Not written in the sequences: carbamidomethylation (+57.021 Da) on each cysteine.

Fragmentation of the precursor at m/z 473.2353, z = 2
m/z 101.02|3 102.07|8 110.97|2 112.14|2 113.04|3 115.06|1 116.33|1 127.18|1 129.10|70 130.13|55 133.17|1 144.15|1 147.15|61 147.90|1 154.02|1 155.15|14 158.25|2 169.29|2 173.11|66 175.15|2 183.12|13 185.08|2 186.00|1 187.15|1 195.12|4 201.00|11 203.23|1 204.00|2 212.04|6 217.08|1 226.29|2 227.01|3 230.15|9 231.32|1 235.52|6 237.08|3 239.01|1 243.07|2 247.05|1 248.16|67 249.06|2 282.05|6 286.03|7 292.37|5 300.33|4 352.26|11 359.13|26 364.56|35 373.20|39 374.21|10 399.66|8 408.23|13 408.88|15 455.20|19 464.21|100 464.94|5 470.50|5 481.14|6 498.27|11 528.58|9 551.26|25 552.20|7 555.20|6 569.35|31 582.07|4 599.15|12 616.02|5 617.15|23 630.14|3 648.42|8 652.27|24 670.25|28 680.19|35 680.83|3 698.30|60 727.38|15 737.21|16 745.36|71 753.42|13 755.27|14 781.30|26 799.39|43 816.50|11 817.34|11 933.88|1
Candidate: EAPRDETK
Probability correct: 99%
Other candidates: n/a
Mods: none
Calculated mass: 944.4563 Da
Mass error: -0.3 ppm
Matched intensity: 61%
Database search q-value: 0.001
Neutral mass: 944.456 Da
Matched peaks: 102.07 -> a1 | 129.10 -> y1-H2O | 147.15 -> y1 | 173.11 -> a2 | 183.12 -> b2-H2O | 201.00 -> b2 | 230.15 -> y2-H2O | 248.16 -> y2 | 359.13 -> y3-H2O | 373.20 -> y6++ | 408.88 -> y7++ | 464.21 -> precursor-H2O++ | 551.26 -> b5-H2O | 569.35 -> b5 | 648.42 -> y5 | 698.30 -> b6 | 727.38 -> y6-H2O | 745.36 -> y6 | 781.30 -> b7-H2O | 799.39 -> b7 | 816.50 -> y7

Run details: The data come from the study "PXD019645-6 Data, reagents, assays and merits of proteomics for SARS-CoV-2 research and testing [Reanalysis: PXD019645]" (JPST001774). Peptides were generated by digestion with trypsin. Acquisition instrument: Orbitrap Fusion Lumos. Fragments were measured at unit resolution, so match them within 0.5 m/z.